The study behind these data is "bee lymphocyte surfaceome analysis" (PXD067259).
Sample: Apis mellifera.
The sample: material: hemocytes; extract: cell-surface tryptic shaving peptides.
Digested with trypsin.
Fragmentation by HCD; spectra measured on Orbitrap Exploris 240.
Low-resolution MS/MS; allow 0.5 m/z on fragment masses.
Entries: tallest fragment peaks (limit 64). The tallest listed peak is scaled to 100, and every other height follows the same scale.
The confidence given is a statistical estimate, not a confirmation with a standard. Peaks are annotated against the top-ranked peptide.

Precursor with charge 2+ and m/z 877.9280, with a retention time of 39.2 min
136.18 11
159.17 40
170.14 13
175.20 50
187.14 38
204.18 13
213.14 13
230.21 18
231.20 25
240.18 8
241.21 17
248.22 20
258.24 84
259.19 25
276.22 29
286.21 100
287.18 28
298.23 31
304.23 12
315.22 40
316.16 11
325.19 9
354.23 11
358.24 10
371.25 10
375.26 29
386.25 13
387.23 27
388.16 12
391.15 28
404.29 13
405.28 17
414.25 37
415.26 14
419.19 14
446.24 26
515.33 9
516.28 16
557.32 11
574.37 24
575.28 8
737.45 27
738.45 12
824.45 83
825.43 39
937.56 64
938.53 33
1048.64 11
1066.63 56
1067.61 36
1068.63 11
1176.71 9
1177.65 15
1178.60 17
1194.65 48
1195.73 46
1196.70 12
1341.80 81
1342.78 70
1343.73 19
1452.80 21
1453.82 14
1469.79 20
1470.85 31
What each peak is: 175.20 -> y1+; 304.23 -> y2+; 375.26 -> y3+; 446.24 -> y4+; 574.37 -> y5+; 737.45 -> y6+; 824.45 -> y7+; 937.56 -> y8+; 1066.63 -> y9+; 1194.65 -> y10+; 1341.80 -> y11+; 1469.79 -> y12+; 286.21 -> b2+; 414.25 -> b3+; 358.24 -> y3-NH3+; 557.32 -> y5-NH3+; 1048.64 -> y9-H2O+; 1176.71 -> y10-H2O+; 1177.65 -> y10-NH3+; 1452.80 -> y12-NH3+; 258.24 -> a2+; 386.25 -> a3+; 136.18 -> imm(Y); 159.17 -> imm(W); 415.26 -> b3+ 13C; 575.28 -> y5+ 13C; 738.45 -> y6+ 13C; 825.43 -> y7+ 13C; 938.53 -> y8+ 13C; 1067.61 -> y9+ 13C; 1342.78 -> y11+ 13C; 1453.82 -> y12-NH3+ 13C
Peptide: VWQFQELSYQAAER (prob. 99%)
PTMs: none
Theoretical neutral mass: 1753.8424 Da
Mass error: -0.5 ppm
Bond coverage: 12 of 13
Measured neutral mass: 1753.841 Da
Residues whose order the peaks leave open: V1-W2